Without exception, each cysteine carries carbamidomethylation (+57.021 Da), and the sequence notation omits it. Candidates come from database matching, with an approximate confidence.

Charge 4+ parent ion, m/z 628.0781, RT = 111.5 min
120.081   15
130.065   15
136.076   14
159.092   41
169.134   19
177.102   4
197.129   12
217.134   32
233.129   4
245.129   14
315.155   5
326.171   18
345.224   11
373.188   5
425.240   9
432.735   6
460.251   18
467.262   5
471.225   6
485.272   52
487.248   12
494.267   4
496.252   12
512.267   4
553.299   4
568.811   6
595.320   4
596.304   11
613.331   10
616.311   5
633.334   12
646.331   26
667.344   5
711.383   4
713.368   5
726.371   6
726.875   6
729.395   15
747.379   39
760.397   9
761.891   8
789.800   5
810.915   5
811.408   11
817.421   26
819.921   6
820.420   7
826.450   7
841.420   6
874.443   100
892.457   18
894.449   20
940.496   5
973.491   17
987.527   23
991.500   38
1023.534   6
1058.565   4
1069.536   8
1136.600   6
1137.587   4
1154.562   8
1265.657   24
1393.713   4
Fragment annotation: 485.272: y5, 613.331: y6 +Q, 760.397: y7 +F, 817.421: y8 +G, 874.443: y9 +G, 987.527: y10 +L, 494.267: y10^2+, 1058.565: y11 +A, 197.129: b2 +[Delta:H(2)C(2)]-AV, 326.171: b3 +E, 425.240: b4 +V, 553.299: b5 +Q, 667.344: b6 +N, 1023.534: b9 +KPM, 512.267: b9^2+, 568.811: b10^2+ +I, 1265.657: b11 +E, 633.334: b11^2+, 726.371: b12^2+ +W, 761.891: b13^2+ +A, 467.262: y5-H2O, 595.320: y6-H2O, 596.304: y6-NH3, 169.134: a2, 373.188: FQP internal, 471.225: PMIE internal, 120.081: immonium F, 159.092: immonium W, 726.875: b12^2+ isotope
Possible sequences:
- [Delta:H(2)C(2)]-AVEVQNKPMIEWALGGFQPSGPK | 55%
Precursor neutral mass: 2508.283 Da

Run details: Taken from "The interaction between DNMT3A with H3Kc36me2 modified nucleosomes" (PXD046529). Organism(s): Homo sapiens. Sample conditions: material: recombinant DNMT3A1 (1-427) in complex with H3Kc36me2 nucleosomes; treatment: EDC/sulfo-NHS cross-linking; extract: gel bands above DNMT3A1 1-427, tryptic digest. Cleaved with trypsin. Instrument: Orbitrap Fusion Lumos.